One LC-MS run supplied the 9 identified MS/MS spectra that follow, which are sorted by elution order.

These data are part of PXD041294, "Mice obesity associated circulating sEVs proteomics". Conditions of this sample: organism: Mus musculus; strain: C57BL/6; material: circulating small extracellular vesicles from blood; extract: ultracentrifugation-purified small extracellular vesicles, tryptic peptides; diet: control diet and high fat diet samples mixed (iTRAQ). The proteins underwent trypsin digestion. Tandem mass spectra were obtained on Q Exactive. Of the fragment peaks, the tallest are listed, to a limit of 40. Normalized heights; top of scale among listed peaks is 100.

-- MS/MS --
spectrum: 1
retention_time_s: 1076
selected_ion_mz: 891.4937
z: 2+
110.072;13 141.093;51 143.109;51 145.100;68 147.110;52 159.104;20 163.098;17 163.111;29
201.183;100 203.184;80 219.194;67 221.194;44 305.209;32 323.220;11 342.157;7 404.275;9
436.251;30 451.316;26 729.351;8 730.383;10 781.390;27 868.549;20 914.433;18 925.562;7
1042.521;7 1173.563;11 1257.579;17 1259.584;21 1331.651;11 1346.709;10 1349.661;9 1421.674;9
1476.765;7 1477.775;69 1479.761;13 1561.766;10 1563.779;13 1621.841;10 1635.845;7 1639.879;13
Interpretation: [+304.2054]-MK[+304.2054]GQC[+45.9877]EK[+304.2054]
Probability: 0.90
Other contenders: n/a
Labelled peaks: whole tag at 305.209, b1 at 436.251, y1 at 451.316, y3 at 729.351, b2 at 868.549, y5 at 914.433, b3 at 925.562, b6 at 1331.651

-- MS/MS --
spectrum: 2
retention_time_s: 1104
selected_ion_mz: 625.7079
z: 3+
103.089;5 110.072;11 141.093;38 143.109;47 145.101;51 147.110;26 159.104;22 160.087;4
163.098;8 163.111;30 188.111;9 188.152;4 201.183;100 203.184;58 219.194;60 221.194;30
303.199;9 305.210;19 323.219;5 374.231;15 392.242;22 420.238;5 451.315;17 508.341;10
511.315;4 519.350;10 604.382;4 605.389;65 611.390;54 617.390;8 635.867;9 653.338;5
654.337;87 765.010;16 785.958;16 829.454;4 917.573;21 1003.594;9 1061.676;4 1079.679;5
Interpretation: [iTRAQ8plex]-SFDPSK[iTRAQ8plex]PGK[iTRAQ8plex]
Probability: 0.99
Other contenders: n/a
Theoretical neutral mass: 1874.1030 Da | Mass error: -0.6 ppm | Intensity explained: 34% | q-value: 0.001
Labelled peaks: y3++ at 303.199, whole tag at 305.210, b1 at 392.242, y1 at 451.315, y2 at 508.341, a2 at 511.315, y4++ at 519.350, y3 at 605.389, y6++ at 611.390, internal-PSK[iTRAQ8plex] at 617.390, b6++ at 635.867, b3 at 654.337

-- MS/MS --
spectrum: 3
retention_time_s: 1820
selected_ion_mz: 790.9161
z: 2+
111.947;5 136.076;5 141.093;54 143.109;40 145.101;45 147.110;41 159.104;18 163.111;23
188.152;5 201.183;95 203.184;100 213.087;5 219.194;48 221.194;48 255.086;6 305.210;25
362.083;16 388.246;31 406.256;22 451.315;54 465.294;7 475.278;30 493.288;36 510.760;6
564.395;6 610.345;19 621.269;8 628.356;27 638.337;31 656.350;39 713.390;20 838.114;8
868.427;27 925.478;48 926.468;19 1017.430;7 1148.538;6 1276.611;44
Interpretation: [+304.2054]-TSYPDC[+45.9877]IK[+304.2054]
Probability: 0.90
Other contenders: n/a
Labelled peaks: imm(Y) at 136.076, whole tag at 305.210, internal-PDC[+45.9877] at 362.083, b1 at 406.256, y1 at 451.315, a2 at 465.294, b2-H2O at 475.278, b2 at 493.288, y2 at 564.395, a3 at 628.356, b3-H2O at 638.337, b3 at 656.350, y3 at 713.390, b5 at 868.427, y5 at 925.478, b6 at 1017.430

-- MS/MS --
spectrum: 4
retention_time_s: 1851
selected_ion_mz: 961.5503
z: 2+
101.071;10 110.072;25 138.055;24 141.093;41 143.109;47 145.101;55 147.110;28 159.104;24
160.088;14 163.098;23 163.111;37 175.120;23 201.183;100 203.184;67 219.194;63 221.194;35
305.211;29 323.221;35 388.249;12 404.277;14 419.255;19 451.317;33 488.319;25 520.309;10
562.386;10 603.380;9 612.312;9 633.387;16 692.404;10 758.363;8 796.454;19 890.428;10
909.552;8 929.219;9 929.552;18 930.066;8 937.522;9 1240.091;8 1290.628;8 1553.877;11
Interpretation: [iTRAQ8plex]-NTLYLQM[Oxidation]SSLK[iTRAQ8plex]
Probability: 0.90
Other contenders: n/a
Theoretical neutral mass: 1921.0804 Da | Mass error: +2.9 ppm | Intensity explained: 17% | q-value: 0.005
Labelled peaks: imm(Q) at 101.071, whole tag at 305.211, b1 at 419.255, y1 at 451.317, b2 at 520.309, b3 at 633.387, b4 at 796.454, b5 at 909.552, parent-CH4SO++ at 929.552

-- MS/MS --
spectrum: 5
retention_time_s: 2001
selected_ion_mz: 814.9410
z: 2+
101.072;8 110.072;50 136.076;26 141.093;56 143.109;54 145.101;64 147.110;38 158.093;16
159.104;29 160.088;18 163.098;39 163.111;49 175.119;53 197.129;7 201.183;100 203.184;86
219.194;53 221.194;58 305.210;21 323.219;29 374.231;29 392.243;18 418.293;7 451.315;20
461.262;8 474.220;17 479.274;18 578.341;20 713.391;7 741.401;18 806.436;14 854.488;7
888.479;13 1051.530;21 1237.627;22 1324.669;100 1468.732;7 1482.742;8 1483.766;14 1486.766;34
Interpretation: [iTRAQ8plex]-SSVYLQMNNLR
Probability: 0.99
Other contenders: n/a
Theoretical neutral mass: 1627.8659 Da | Mass error: +1.0 ppm | Intensity explained: 21% | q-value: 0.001
Labelled peaks: imm(Q) at 101.072, imm(Y) at 136.076, y1-NH3 at 158.093, y1 at 175.119, whole tag at 305.210, b1 at 392.243, b2-H2O at 461.262, b2 at 479.274, b3 at 578.341, b4 at 741.401, b5 at 854.488, y7 at 888.479, y8 at 1051.530, y10 at 1237.627

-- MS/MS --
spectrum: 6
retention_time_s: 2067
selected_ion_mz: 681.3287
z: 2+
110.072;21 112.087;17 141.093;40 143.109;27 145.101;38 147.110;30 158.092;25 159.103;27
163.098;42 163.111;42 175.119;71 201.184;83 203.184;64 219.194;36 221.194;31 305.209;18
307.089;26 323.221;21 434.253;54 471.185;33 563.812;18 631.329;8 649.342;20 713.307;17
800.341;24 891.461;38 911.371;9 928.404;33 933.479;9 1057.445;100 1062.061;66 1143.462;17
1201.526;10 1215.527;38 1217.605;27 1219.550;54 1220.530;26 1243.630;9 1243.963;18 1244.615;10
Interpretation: [+304.2054]-EQSLEFC[+45.9877]R
Probability: 0.90
Other contenders: n/a
Labelled peaks: imm(R-NH3) at 112.087, y1-NH3 at 158.092, y1 at 175.119, y2-NH3 at 307.089, b1 at 434.253, y3 at 471.185, b3-H2O at 631.329, b3 at 649.342, y5 at 713.307, y6 at 800.341, b5 at 891.461, y7-NH3 at 911.371, y7 at 928.404

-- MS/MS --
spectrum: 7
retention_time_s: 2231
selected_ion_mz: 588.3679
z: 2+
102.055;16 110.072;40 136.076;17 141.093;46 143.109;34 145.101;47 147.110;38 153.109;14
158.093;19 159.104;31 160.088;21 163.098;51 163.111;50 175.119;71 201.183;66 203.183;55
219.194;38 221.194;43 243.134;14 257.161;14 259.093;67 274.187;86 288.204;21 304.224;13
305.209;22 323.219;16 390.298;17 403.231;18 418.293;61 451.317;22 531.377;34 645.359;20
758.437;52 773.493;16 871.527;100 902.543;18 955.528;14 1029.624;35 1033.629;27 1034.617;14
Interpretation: [iTRAQ8plex]-IILEEVR
Probability: 0.98
Other contenders: n/a
Theoretical neutral mass: 1174.7228 Da | Mass error: -1.3 ppm | Intensity explained: 33% | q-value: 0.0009
Labelled peaks: imm(E) at 102.055, y1-NH3 at 158.093, y1 at 175.119, y2-NH3 at 257.161, y2 at 274.187, whole tag at 305.209, a1 at 390.298, y3 at 403.231, b1 at 418.293, b2 at 531.377, y5 at 645.359, y6 at 758.437, b4 at 773.493, b5 at 902.543

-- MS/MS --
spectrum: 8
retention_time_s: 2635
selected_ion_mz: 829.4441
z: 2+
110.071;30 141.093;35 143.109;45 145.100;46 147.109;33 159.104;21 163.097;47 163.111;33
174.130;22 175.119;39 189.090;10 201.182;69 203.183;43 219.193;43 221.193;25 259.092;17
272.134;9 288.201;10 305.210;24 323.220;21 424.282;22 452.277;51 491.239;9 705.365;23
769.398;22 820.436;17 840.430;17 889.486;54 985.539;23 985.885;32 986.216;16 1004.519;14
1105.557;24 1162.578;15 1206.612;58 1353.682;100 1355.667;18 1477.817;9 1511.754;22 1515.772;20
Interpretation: [iTRAQ8plex]-FTTDAITLAMNR
Probability: 0.99
Other contenders: n/a
Theoretical neutral mass: 1656.8812 Da | Mass error: -4.6 ppm | Intensity explained: 32% | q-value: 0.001
Labelled peaks: y1 at 175.119, y2-NH3 at 272.134, whole tag at 305.210, a1 at 424.282, b1 at 452.277, y4 at 491.239, y6 at 705.365, b4 at 769.398, parent-H2O++ at 820.436, b5 at 840.430, y8 at 889.486, y9 at 1004.519, y10 at 1105.557, y11 at 1206.612

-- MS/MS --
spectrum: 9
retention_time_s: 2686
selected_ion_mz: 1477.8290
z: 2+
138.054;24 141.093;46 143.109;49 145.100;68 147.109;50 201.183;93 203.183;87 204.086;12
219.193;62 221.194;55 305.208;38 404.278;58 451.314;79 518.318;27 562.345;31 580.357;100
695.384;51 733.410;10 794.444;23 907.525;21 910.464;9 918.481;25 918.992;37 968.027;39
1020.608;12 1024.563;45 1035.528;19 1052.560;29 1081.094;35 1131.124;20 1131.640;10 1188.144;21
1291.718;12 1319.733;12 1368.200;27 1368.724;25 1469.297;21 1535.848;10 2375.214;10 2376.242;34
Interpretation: [iTRAQ8plex]-VNTNYRPGLPFSGQVLLVDEK[iTRAQ8plex]
Probability: 0.99
Other contenders: n/a
Theoretical neutral mass: 2953.6487 Da | Mass error: -1.8 ppm | Intensity explained: 48% | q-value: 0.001
Labelled peaks: whole tag at 305.208, b1 at 404.278, y1 at 451.314, b2 at 518.318, y2-H2O at 562.345, y2 at 580.357, y3 at 695.384, b4 at 733.410, y4 at 794.444, y5 at 907.525, b14++ at 918.481, b15++ at 968.027, y6 at 1020.608, b16++ at 1024.563, b6-NH3 at 1035.528, b6 at 1052.560, b17++ at 1081.094, b19++ at 1188.144, b9 at 1319.733, parent-NH3++ at 1469.297